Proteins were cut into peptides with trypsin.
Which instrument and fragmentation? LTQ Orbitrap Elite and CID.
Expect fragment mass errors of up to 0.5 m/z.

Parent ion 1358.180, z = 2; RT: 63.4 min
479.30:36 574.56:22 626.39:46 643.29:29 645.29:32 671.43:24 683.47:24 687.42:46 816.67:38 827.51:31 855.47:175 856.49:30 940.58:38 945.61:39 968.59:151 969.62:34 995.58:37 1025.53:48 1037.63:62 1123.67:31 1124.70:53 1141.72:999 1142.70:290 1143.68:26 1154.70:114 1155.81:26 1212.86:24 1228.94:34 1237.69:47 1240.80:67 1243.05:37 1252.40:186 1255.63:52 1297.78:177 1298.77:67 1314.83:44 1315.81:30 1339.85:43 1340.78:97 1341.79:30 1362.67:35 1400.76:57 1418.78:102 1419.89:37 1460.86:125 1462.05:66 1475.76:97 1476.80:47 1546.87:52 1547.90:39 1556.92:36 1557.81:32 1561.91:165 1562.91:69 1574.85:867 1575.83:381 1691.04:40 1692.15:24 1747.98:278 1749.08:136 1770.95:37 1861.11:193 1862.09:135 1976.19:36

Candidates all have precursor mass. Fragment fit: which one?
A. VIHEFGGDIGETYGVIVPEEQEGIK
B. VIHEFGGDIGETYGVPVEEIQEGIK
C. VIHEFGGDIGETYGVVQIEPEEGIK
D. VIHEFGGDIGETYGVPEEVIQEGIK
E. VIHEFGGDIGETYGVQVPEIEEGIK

Candidate B. Matched b and y ions by option: 23 for A, 27 for B, 22 for C, 24 for D and 22 for E.

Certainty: 99%
Annotation: 1141.72 y10 | 1574.85 b15 | 1575.83 b15 13C | 1142.70 y10 13C | 1747.98 y16 | 1861.11 y17 | 1252.40 y23(2+) | 1297.78 y12 | 855.47 b8 | 1561.91 y14 | 968.59 b9 | 1749.08 y16 13C | 1862.09 y17 13C | 1460.86 y13 | 1154.70 b11 | 1418.78 b13 | 1475.76 b14 | 1562.91 y14 13C | 1298.77 y12 13C | 1240.80 y11 | 1462.05 y13 13C | 1400.76 b13-H2O | 1124.70 y10-NH3 | 1546.87 a15 | 1255.63 b12 | 1025.53 b10 | 1476.80 b14 13C | 1237.69 b12-H2O | 626.39 b5 | 687.42 y6 | 1691.04 y15 | 945.61 y8 | 940.58 a9 | 816.67 y7 | 1419.89 b13 13C | 1770.95 b17 | 1556.92 b15-H2O | 479.30 b4 | 1976.19 y18 | 969.62 b9 13C | 1557.81 b15-H2O 13C | 827.51 a8 | 1123.67 y10-H2O | 856.49 b8 13C | 1155.81 b11 13C | 683.47 b6 | 1692.15 y15 13C | 574.56 y5